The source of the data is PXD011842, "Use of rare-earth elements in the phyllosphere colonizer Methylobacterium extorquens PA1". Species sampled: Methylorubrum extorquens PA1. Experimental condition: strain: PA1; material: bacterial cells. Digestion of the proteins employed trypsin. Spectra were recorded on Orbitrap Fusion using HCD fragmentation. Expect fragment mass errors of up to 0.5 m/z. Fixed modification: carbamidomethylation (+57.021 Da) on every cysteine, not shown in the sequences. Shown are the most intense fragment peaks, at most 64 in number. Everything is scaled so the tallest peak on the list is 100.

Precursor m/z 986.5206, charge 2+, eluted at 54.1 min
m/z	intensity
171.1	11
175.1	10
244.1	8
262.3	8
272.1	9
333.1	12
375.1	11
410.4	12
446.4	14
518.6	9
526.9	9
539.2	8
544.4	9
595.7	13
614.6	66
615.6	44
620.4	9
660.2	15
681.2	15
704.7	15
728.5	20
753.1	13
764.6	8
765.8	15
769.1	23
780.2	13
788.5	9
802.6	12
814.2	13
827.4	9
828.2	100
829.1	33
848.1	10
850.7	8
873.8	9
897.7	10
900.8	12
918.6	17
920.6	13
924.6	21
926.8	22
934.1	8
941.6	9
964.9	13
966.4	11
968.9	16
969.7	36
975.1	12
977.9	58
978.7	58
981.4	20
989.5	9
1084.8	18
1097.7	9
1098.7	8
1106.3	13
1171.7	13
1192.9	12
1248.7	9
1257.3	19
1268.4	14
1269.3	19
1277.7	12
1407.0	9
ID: RGEVAVISGFQGVNPQTGR
Conf.: low, 45%
Not ruled out: none found
Neutral mass: 1971.027 Da
Assigned peaks:
y1+ 175.1
y3+ 333.1
y15++ 765.8
y8+ 828.2
y8+ 13C 829.1
p-H2O++ 977.9